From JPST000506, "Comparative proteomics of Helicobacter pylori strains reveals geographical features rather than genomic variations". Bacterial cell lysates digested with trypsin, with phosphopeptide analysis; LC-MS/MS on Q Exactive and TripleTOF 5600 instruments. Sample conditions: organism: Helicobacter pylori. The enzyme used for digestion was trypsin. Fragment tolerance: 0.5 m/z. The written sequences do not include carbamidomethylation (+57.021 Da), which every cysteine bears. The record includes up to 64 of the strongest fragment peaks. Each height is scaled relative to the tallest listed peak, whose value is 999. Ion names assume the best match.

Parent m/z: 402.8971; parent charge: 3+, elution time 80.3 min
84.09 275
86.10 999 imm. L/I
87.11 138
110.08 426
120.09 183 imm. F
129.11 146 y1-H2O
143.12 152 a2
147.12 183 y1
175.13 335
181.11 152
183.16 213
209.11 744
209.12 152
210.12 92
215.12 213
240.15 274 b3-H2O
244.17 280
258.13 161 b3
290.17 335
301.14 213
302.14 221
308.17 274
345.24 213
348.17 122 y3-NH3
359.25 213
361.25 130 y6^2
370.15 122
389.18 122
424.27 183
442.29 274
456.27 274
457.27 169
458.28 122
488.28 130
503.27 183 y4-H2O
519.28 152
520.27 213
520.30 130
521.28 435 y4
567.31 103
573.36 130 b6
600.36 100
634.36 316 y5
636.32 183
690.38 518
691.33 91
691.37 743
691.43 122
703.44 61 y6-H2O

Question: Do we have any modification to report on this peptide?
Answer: Negative.

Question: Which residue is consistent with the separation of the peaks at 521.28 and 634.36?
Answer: The match is leucine or isoleucine (L/I): gap 113.08, residue mass 113.08.

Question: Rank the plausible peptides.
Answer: GLSVESIRAFK
Probability correct: 99%
Could also be: none close